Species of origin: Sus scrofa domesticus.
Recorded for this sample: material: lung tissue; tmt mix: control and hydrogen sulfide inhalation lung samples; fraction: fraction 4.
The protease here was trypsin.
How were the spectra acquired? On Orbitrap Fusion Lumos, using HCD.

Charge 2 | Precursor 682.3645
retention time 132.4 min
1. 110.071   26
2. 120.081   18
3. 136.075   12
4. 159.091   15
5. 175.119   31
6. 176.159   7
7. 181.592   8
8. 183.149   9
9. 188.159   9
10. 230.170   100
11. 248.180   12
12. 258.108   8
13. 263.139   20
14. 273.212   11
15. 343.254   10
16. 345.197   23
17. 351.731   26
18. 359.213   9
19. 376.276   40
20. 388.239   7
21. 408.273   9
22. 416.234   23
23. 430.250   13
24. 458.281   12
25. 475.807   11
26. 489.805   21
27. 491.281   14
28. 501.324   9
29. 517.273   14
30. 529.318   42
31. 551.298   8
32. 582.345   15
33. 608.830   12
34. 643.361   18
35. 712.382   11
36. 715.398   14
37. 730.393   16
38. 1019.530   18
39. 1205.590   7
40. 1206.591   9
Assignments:
263.139  y2 +PF
1019.530  y8
345.197  b1 +(+229.16)-D
416.234  b2 +A
529.318  b3 +I
715.398  b4 +W
551.298  b7 2+ +TER
388.239  a2
501.324  a3
120.081  immonium F
159.091  immonium W
230.170  intact tag
Call: (+229.16)-DAIWTERPF (firm)
Mods: a TMT 6/10/11-plex tag on the N-terminus | Theoretical neutral mass: 1362.7135 Da | Mass error: +0.7 ppm | Bond coverage: 5 of 8 | Observed mass: 1362.714 Da | Peptide ends: one end was not made by the enzyme